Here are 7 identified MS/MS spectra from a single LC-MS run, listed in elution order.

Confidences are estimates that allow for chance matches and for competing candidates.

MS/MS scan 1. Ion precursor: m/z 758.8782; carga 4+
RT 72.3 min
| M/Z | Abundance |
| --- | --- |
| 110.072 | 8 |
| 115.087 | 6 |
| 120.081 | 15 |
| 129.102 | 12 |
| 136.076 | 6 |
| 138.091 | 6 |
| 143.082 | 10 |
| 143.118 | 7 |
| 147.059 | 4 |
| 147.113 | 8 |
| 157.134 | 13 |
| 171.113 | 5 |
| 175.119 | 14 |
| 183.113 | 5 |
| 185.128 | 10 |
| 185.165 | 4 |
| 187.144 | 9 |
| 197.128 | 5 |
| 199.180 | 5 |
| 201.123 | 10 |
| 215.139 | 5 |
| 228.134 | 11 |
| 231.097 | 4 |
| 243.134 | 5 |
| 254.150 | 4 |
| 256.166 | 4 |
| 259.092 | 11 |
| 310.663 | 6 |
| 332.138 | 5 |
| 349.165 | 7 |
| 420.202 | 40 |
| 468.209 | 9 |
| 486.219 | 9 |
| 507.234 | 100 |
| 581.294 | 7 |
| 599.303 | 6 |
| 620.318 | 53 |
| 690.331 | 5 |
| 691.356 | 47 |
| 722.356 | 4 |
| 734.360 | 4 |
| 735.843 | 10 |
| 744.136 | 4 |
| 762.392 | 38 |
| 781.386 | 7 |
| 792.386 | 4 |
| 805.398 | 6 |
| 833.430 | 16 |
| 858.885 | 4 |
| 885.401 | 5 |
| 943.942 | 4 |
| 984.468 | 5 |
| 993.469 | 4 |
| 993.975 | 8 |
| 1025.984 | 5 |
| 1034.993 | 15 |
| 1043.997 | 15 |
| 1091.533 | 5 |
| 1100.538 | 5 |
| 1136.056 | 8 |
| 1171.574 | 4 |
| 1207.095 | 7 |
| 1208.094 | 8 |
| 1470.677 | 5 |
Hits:
1. EELNIPVMHDDQHGTAVVTLAAAISAC[+71.0371]R (highly likely)
Protein's organism: Bacillus subtilis
Matched peaks: 110.072 -> Imm-H | 115.087 -> internal-AA-CO | 143.082 -> internal-AA | 143.118 -> internal-AV-CO | 157.134 -> internal-LA-CO | 171.113 -> internal-AV | 175.119 -> y1 | 183.113 -> internal-VT-H2O | 185.128 -> internal-LA | 187.144 -> internal-TL-CO | 197.128 -> internal-PV | 201.123 -> internal-VT | 215.139 -> internal-TL | 228.134 -> internal-LN | 231.097 -> a2 | 243.134 -> internal-EL | 256.166 -> internal-LAA | 259.092 -> b2 | 310.663 -> y5++ | 332.138 -> y2-NH3 | 349.165 -> y2 | 420.202 -> y3 | 468.209 -> b4-H2O | 486.219 -> b4 | 507.234 -> y4 | 581.294 -> b5-H2O | 599.303 -> b5 | 620.318 -> y5 | 691.356 -> y6 | 762.392 -> y7 | 781.386 -> b22+++ | 833.430 -> y8 | 858.885 -> b15++ | 885.401 -> b16-H2O++ | 943.942 -> b17++ | 984.468 -> b18-H2O++ | 993.469 -> b18++ | 993.975 -> b18++ M+1 | 1034.993 -> b19-H2O++ | 1043.997 -> b19++ | 1091.533 -> b20-H2O++ | 1100.538 -> b20++ | 1136.056 -> b21++ | 1171.574 -> b22++ | 1207.095 -> b23++

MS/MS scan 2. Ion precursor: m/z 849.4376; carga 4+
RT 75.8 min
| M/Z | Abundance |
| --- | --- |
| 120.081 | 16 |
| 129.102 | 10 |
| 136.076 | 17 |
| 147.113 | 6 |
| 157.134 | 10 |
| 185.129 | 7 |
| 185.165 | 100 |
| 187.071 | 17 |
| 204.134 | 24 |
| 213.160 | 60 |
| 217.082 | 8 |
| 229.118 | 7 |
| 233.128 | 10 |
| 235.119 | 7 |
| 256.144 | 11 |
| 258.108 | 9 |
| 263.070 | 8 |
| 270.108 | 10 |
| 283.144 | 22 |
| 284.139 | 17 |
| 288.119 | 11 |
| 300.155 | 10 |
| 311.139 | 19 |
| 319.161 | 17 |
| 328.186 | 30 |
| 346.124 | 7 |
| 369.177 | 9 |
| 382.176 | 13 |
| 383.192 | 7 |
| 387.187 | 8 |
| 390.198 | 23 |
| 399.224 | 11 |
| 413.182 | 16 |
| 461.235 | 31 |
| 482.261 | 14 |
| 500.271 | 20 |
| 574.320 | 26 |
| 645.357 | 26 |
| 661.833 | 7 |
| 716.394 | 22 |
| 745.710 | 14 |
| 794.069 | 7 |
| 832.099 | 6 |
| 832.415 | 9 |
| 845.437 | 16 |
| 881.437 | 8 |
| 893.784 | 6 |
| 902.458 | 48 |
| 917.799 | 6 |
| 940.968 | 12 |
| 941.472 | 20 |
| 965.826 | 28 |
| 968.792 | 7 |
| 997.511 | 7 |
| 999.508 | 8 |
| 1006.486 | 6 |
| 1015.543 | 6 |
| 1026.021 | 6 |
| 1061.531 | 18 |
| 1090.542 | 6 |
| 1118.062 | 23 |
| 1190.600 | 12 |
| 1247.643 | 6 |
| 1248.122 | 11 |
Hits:
1. VLDATPWEVGQTIHPHPTLSEAIGEAALAADGK (almost certain)
Calculated monoisotopic mass: 3393.7205 Da
Mass error: +0.2 ppm
Protein's organism: Bacillus subtilis
Matched peaks: 129.102 -> y1-H2O | 147.113 -> y1 | 157.134 -> internal-AI-CO | 185.129 -> internal-AI | 185.165 -> a2 | 187.071 -> internal-DA | 204.134 -> y2 | 213.160 -> b2 | 217.082 -> internal-SE | 229.118 -> internal-LD | 235.119 -> internal-HP | 256.144 -> internal-PW-CO | 258.108 -> internal-GEA | 270.108 -> internal-DAT-H2O | 284.139 -> internal-PW | 288.119 -> internal-DAT | 300.155 -> internal-LDA | 319.161 -> y3 | 328.186 -> b3 | 390.198 -> y4 | 399.224 -> b4 | 413.182 -> internal-PWE | 461.235 -> y5 | 482.261 -> b5-H2O | 500.271 -> b5 | 574.320 -> y6 | 645.357 -> y7 | 716.394 -> y8 | 794.069 -> b22+++ | 845.437 -> y9 | 893.784 -> b25+++ | 902.458 -> y10 | 965.826 -> y28+++ | 999.508 -> y29+++ | 1015.543 -> y11 | 1061.531 -> y31+++ | 1190.600 -> b22++

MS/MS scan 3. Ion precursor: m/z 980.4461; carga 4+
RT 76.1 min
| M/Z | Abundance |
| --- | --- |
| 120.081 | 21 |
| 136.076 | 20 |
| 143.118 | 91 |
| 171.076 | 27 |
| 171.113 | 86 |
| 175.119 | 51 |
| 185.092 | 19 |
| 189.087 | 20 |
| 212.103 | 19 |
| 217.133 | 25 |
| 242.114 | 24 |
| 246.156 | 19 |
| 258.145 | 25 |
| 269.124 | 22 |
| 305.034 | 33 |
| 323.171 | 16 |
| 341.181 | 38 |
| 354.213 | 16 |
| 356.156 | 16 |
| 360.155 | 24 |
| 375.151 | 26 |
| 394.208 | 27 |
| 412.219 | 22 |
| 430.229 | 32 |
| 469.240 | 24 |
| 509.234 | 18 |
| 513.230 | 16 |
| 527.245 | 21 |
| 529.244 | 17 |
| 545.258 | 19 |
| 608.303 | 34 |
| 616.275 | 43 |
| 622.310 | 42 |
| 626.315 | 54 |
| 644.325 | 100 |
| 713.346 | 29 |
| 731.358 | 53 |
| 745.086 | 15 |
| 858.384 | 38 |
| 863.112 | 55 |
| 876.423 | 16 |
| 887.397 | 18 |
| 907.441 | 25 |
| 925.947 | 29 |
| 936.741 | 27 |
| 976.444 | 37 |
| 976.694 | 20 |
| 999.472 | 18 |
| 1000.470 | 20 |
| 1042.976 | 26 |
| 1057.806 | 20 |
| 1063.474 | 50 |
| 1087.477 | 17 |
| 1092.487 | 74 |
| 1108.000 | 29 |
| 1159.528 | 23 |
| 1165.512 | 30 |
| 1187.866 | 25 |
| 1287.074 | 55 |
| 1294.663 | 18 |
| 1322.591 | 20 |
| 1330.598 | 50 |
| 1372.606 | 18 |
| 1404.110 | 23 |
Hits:
1. GLSTADVSPNGIM[Oxidation]SPFDESM[Oxidation]TSLNLYHDGIDFYHR (almost certain)
Calculated monoisotopic mass: 3917.7513 Da
Mass error: +1.0 ppm
Protein's organism: Bacillus subtilis
Matched peaks: 120.081 -> Imm-F | 136.076 -> Imm-Y | 143.118 -> a2 | 171.076 -> internal-ST-H2O | 171.113 -> b2 | 175.119 -> y1 | 185.092 -> internal-SP | 189.087 -> internal-ST | 212.103 -> internal-PN | 258.145 -> b3 | 269.124 -> internal-PNG | 341.181 -> b4-H2O | 356.156 -> internal-SPNG | 360.155 -> internal-PFD | 375.151 -> internal-STAD | 412.219 -> b5-H2O | 430.229 -> b5 | 527.245 -> b6-H2O | 529.244 -> internal-LYHD | 545.258 -> b6 | 616.275 -> internal-PNGIM[Oxidation]S | 622.310 -> y4 | 626.315 -> b7-H2O | 644.325 -> b7 | 713.346 -> b8-H2O | 731.358 -> b8 | 858.384 -> y21+++ | 887.397 -> y22+++ | 907.441 -> y7 | 925.947 -> y15++ | 999.472 -> b11 | 1000.470 -> b11 M+1 | 1042.976 -> y17++ | 1063.474 -> y27+++ | 1092.487 -> y28+++ | 1159.528 -> y9 | 1287.074 -> y21++ | 1322.591 -> y10 | 1330.598 -> y22++ | 1404.110 -> y23++

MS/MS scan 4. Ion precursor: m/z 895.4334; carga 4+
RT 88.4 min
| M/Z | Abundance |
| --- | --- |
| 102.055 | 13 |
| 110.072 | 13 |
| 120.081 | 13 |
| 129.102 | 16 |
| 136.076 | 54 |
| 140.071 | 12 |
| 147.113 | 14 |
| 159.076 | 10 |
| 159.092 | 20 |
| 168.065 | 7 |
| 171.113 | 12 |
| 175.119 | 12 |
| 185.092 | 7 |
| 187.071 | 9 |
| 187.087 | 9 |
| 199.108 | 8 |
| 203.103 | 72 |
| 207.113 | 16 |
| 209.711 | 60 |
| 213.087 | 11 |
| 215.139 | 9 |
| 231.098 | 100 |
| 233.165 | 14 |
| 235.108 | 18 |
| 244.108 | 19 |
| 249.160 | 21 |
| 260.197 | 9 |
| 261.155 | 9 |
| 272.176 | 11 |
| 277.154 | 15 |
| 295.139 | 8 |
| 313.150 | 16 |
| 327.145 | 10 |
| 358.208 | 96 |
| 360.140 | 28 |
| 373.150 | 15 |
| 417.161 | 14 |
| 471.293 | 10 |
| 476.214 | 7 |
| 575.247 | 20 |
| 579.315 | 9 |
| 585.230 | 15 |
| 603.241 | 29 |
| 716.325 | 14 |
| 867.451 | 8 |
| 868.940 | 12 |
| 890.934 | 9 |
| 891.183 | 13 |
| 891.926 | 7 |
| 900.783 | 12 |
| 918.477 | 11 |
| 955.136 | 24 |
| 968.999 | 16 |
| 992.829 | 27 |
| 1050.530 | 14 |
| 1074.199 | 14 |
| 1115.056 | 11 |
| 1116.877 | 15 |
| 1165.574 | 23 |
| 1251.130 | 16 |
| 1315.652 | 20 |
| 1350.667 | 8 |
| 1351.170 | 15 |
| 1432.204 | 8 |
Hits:
1. TEEGWIYAEGLTEYTVDEENRLLMAGHLPGGK (almost certain)
Calculated monoisotopic mass: 3577.7035 Da
Mass error: +0.3 ppm
Protein's organism: Bacillus subtilis
Matched peaks: 102.055 -> Imm-E | 110.072 -> Imm-H | 129.102 -> y1-H2O | 136.076 -> Imm-Y | 147.113 -> y1 | 159.076 -> internal-EG-CO | 159.092 -> Imm-W | 171.113 -> internal-GL | 187.071 -> internal-EG | 203.103 -> a2 | 207.113 -> internal-YA-CO | 213.087 -> b2-H2O | 215.139 -> internal-LT | 231.098 -> b2 | 235.108 -> internal-YA | 244.108 -> internal-GW | 249.160 -> internal-IY-CO | 261.155 -> y3 | 277.154 -> internal-IY | 358.208 -> y4 | 360.140 -> b3 | 373.150 -> internal-EGW | 417.161 -> b4 | 471.293 -> y5 | 575.247 -> a5 | 585.230 -> b5-H2O | 603.241 -> b5 | 716.325 -> b6 | 867.451 -> y9 | 868.940 -> y16++ | 890.934 -> p-H2O++++ | 891.183 -> p-NH3++++ | 900.783 -> y25+++ | 918.477 -> y17++ | 955.136 -> y26+++ | 968.999 -> y18++ | 992.829 -> y27+++ | 1050.530 -> y19++ | 1115.056 -> y20++ | 1116.877 -> y30+++ | 1165.574 -> y21++ | 1350.667 -> y25++ | 1351.170 -> y25++ M+1 | 1432.204 -> y26++

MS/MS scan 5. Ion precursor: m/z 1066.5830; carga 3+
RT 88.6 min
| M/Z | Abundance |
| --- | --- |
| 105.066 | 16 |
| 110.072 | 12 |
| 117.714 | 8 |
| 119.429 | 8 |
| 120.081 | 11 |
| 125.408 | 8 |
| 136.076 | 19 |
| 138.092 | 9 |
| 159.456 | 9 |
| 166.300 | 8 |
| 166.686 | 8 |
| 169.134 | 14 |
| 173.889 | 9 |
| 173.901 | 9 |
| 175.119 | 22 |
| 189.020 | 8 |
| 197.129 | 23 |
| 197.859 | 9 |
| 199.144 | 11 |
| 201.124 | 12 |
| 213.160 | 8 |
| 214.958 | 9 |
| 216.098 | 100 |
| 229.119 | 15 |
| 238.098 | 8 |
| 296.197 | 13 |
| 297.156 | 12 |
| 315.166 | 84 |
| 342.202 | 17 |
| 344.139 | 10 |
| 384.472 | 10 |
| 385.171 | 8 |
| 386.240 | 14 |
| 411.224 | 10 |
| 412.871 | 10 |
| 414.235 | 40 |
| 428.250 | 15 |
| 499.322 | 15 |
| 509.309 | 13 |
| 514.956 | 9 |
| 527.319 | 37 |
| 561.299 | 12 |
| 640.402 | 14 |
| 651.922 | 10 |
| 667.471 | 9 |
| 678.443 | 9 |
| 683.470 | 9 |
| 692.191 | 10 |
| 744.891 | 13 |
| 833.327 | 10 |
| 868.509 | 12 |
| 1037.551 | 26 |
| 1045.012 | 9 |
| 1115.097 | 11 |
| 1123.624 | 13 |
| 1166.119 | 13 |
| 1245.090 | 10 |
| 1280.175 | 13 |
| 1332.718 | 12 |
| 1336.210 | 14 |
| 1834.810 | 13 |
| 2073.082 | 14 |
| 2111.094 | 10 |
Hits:
1. SQVVLIDITGVPVVDTMVAHHIIQASEAVR (highly likely)
Calculated monoisotopic mass: 3196.7278 Da
Mass error: -0.2 ppm
Protein's organism: Bacillus subtilis
Matched peaks: 110.072 -> Imm-H | 169.134 -> internal-VP-CO | 175.119 -> y1 | 197.129 -> internal-VP | 199.144 -> internal-VV | 201.124 -> internal-ID-CO | 213.160 -> internal-VL | 216.098 -> b2 | 229.119 -> internal-ID | 296.197 -> internal-VPV | 297.156 -> b3-H2O | 315.166 -> b3 | 342.202 -> internal-LID | 386.240 -> a4 | 411.224 -> internal-PVVD | 414.235 -> b4 | 499.322 -> a5 | 509.309 -> b5-H2O | 527.319 -> b5 | 561.299 -> y5 | 640.402 -> b6 | 868.509 -> b8 | 1115.097 -> y21++ | 1123.624 -> y10 | 1336.210 -> y25++ | 2073.082 -> y19

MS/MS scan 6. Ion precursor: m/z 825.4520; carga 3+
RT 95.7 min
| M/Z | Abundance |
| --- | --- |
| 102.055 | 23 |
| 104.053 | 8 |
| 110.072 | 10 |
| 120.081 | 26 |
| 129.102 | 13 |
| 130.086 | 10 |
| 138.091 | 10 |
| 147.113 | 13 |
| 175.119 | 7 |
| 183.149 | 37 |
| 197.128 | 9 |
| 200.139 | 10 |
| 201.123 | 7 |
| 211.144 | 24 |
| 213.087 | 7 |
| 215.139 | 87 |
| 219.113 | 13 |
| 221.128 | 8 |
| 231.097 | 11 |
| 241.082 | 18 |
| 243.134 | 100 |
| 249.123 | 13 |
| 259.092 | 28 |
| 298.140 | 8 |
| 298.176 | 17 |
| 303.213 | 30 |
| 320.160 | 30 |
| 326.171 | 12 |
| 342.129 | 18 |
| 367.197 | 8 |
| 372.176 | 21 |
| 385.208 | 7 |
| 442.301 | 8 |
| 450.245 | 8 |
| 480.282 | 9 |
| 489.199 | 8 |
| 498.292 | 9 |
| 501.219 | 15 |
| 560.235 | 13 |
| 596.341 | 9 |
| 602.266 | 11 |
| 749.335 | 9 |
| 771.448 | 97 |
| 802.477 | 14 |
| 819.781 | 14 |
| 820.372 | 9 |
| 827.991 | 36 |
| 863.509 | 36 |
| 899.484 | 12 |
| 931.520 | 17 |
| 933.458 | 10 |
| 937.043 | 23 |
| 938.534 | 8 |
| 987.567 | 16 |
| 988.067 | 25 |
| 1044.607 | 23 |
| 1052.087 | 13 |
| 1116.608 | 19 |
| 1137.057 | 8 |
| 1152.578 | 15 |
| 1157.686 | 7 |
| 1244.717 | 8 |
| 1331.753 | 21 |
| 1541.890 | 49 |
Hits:
1. LEEETFAIPISSIIETAVIDRK (almost certain)
Calculated monoisotopic mass: 2473.3316 Da
Mass error: +1.0 ppm
Protein's organism: Bacillus subtilis
Matched peaks: 102.055 -> Imm-E | 120.081 -> Imm-F | 129.102 -> y1-H2O | 130.086 -> y1-NH3 | 147.113 -> y1 | 183.149 -> internal-IP-CO | 201.123 -> internal-IS | 211.144 -> internal-IP | 213.087 -> internal-ET-H2O | 215.139 -> a2 | 219.113 -> internal-FA | 221.128 -> internal-TF-CO | 231.097 -> internal-ET | 241.082 -> internal-EE-H2O | 243.134 -> b2 | 249.123 -> internal-TF | 259.092 -> internal-EE | 298.176 -> internal-PIS | 303.213 -> y2 | 320.160 -> internal-TFA | 372.176 -> b3 | 385.208 -> internal-PISS | 498.292 -> internal-PISSI | 501.219 -> b4 | 602.266 -> b5 | 749.335 -> b6 | 771.448 -> y14++ | 802.477 -> y7 | 819.781 -> p-NH3+++ | 820.372 -> b7 | 827.991 -> y15++ | 863.509 -> y16++ | 931.520 -> y8 | 933.458 -> b8 | 937.043 -> y17++ | 987.567 -> y18++ | 988.067 -> y18++ M+1 | 1044.607 -> y9 | 1052.087 -> y19++ | 1116.608 -> y20++ | 1157.686 -> y10 | 1244.717 -> y11 | 1331.753 -> y12 | 1541.890 -> y14

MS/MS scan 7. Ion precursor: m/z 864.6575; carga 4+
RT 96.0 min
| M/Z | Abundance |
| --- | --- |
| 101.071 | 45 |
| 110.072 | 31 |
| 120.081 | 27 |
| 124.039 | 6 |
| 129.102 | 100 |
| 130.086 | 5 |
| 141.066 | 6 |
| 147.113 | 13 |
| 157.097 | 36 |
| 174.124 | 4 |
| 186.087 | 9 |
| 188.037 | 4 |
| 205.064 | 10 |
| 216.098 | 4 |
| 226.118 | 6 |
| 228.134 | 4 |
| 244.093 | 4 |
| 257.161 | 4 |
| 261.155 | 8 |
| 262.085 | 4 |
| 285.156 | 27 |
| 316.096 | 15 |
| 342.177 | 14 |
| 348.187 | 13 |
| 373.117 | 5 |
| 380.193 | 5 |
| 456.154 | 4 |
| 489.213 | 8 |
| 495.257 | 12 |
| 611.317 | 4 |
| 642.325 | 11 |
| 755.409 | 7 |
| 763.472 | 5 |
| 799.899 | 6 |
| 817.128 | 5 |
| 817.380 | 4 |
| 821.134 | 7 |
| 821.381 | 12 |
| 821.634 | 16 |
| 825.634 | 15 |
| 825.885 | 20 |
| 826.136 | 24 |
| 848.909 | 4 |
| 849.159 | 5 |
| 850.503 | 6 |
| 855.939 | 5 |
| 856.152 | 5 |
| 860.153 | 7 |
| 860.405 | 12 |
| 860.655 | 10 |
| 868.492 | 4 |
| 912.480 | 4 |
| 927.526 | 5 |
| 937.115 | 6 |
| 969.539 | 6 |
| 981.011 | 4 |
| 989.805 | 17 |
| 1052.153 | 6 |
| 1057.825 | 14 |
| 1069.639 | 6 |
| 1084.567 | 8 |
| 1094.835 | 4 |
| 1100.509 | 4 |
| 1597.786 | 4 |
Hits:
1. GVQGM[Oxidation]GTNEDDFVEHLISTSTHDTILFFSNK (almost certain)
Calculated monoisotopic mass: 3454.5987 Da
Mass error: +0.6 ppm
Protein's organism: Bacillus subtilis
Matched peaks: 101.071 -> Imm-Q | 110.072 -> Imm-H | 120.081 -> Imm-F | 129.102 -> a2 | 130.086 -> y1-NH3 | 147.113 -> y1 | 157.097 -> b2 | 186.087 -> internal-QG | 205.064 -> internal-GM[Oxidation] | 216.098 -> internal-TN | 228.134 -> internal-VQ | 244.093 -> internal-NE | 257.161 -> a3 | 261.155 -> y2 | 262.085 -> internal-GM[Oxidation]G | 285.156 -> b3 | 342.177 -> b4 | 348.187 -> y3 | 380.193 -> internal-EHL | 489.213 -> b5 | 495.257 -> y4 | 611.317 -> y10++ | 642.325 -> y5 | 755.409 -> y6 | 825.634 -> y29++++ | 825.885 -> y29++++ M+1 | 826.136 -> y29++++ M+2 | 855.939 -> y15++ | 860.153 -> p-H2O++++ | 860.405 -> p-NH3++++ | 860.655 -> p-NH3++++ M+1 | 868.492 -> y7 | 912.480 -> y16++ | 937.115 -> y24+++ | 969.539 -> y8 | 981.011 -> y17++ | 989.805 -> y26+++ | 1057.825 -> y28+++ | 1084.567 -> y9 | 1100.509 -> y29+++ | 1597.786 -> y14

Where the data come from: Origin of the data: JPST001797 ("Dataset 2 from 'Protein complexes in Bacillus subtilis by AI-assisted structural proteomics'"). Sample organism: Bacillus subtilis subsp. subtilis str. 168. Whole-cell crosslinking mass spectrometry maps protein-protein interactions in Bacillus subtilis. Cells were crosslinked in suspension with the cleavable crosslinker DSSO, lysed, and this dataset covers the cell debris (insoluble) proteome, digested, enriched and fractionated by strong cation exchange and peptide size exclusion chromatography. Interactions were used to validate AlphaFold-Multimer structural models. Conditions of this sample: strain: 168; material: cell debris (insoluble fraction); treatment: in-cell crosslinking with DSSO; fraction: SCX 7, SEC 7. For digestion, trypsin was used. Acquired on Q Exactive HF.